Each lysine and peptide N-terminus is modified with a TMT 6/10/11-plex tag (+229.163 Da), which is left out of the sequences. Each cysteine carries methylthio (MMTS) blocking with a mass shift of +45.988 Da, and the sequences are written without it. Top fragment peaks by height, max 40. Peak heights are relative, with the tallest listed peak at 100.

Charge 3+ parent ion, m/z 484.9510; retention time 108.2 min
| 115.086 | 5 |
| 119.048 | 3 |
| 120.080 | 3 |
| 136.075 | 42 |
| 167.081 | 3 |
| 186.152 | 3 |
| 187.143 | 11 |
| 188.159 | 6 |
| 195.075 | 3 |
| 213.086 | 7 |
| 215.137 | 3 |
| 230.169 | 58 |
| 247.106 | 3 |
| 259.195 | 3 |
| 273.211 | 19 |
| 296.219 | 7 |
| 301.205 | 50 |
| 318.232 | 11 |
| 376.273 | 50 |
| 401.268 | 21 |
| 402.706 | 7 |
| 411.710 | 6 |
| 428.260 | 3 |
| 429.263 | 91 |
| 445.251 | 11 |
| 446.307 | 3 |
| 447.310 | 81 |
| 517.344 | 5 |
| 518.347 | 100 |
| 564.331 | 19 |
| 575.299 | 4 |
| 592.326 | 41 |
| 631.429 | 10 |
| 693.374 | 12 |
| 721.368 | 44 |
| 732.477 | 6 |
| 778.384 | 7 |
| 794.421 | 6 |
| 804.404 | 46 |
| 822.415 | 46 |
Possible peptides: {"AQYETIAAK": 0.99}
PTMs: only the fixed ones | Molecular formula: C60[13C]8H111N13[15N]2O19 | Error: -5.4 ppm | Matched intensity: 88% | Bonds covered: 8 of 8 | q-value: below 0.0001
Assignments:
ion	m/z
y3	518.347
b2	429.263
y2	447.310
tag ion	230.169
y1	376.273
b1	301.205
b5-H2O	804.404
b5	822.415
b4	721.368
immonium Y	136.075
b3	592.326
a2	401.268
a3	564.331
a1	273.211
a4	693.374
internal-TI-CO	187.143
y4	631.429
y5	732.477
a5	794.421
b3-NH3	575.299
internal-TI	215.137

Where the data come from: The study covers Mus musculus and Rattus norvegicus. Proteins digested with trypsin, TMT 10-plex labelled, pooled, high-pH RP fractionated; biotinylated (formerly S-nitrosated) peptides enriched by avidin affinity; nano-LC C18 on Orbitrap, data-dependent CID MS/MS. The protease used was trypsin. Spectrometer: Q Exactive HF.